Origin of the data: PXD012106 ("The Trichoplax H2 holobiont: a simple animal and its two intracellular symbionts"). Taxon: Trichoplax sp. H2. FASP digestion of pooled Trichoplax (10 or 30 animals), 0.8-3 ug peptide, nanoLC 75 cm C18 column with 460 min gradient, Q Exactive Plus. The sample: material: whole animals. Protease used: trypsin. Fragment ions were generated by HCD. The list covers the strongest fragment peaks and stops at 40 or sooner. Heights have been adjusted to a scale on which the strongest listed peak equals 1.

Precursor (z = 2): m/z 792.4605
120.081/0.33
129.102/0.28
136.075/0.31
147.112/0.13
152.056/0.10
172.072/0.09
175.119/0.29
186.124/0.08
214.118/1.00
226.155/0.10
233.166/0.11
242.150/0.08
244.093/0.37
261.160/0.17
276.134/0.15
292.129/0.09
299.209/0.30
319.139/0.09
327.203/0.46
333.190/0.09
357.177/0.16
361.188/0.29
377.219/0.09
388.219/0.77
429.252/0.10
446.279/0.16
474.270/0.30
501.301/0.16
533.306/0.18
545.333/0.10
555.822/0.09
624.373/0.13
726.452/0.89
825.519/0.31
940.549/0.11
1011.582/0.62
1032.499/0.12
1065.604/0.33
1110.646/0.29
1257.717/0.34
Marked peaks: y1 at 147.112 | y4 at 388.219 | y5 at 501.301 | y7 at 726.452 | y8 at 825.519 | y9 at 940.549 | y10 at 1011.582 | y11 at 1110.646 | y11 2+ at 555.822 | y12 at 1257.717 | b3 at 214.118 | b4 at 327.203 | b5 at 474.270 | y1-H2O at 129.102 | b11-H2O at 1065.604 | b11-H2O 2+ at 533.306 | a3 at 186.124 | a4 at 299.209 | a5 at 446.279 | int. PK at 226.155 | int. IF-CO at 233.166 | int. IF at 261.160 | imm F at 120.081
Candidate sequences:
- GGVIFVADVPKLPSGK [99%]
Modifications: none
Theoretical neutral mass: 1582.9083 Da
Precursor mass error: -1.2 ppm
Matched intensity: 74%
Backbone bonds with an ion: 10 of 15
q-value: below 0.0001
Source protein: 4-coumarate--CoA ligase (TRIADDRAFT_37979, B3S1W0)
Neutral mass: 1582.906 Da
Order not shown by the fragments: G1-V3, P10-K11, P13-G15